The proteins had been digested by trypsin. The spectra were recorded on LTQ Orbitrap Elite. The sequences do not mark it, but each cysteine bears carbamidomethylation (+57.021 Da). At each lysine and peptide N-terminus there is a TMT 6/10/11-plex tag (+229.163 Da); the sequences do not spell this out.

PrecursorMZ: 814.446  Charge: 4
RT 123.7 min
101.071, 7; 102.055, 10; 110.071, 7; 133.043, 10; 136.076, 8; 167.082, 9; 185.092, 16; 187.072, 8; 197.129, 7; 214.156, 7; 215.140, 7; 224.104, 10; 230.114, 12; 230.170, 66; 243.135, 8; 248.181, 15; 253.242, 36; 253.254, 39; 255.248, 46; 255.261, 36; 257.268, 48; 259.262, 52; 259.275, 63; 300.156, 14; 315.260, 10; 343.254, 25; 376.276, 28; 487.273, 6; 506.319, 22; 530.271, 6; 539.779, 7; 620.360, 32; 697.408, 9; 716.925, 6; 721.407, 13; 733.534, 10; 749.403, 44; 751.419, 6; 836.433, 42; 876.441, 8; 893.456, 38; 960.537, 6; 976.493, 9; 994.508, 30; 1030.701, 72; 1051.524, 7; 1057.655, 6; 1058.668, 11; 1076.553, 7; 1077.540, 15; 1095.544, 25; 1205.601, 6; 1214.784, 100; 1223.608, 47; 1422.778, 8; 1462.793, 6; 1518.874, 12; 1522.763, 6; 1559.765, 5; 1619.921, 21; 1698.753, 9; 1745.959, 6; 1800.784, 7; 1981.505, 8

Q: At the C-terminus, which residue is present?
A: Lysine, i.e. K.

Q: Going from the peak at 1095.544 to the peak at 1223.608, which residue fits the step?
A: The peaks are 128.064 apart, matching glutamine (Q) with residue mass 128.059.

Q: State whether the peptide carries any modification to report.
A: No.

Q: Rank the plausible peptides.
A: IYNESGTTQIGELTSGCPSPSLKK
How sure: 0.99

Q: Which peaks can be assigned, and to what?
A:
- 101.071: imm. Q
- 102.055: imm. E
- 133.043: imm. C(cam)
- 136.076: imm. Y
- 167.082: int. PS-H2O
- 185.092: int. PS
- 187.072: int. GE
- 197.129: int. LT-H2O
- 215.140: int. LT
- 230.114: int. TQ
- 230.170: intact tag
- 243.135: int. EL
- 300.156: int. IGE
- 315.260: a1
- 343.254: b1
- 376.276: y1
- 506.319: b2
- 620.360: b3
- 721.407: a4
- 733.534: y2
- 749.403: b4
- 751.419: y10-NH3^2
- 836.433: b5
- 893.456: b6
- 976.493: b7-H2O
- 994.508: b7
- 1030.701: y5
- 1077.540: b8-H2O
- 1095.544: b8
- 1205.601: b9-H2O
- 1214.784: y7
- 1223.608: b9
- 1518.874: y10
- 1522.763: b12
- 1619.921: y11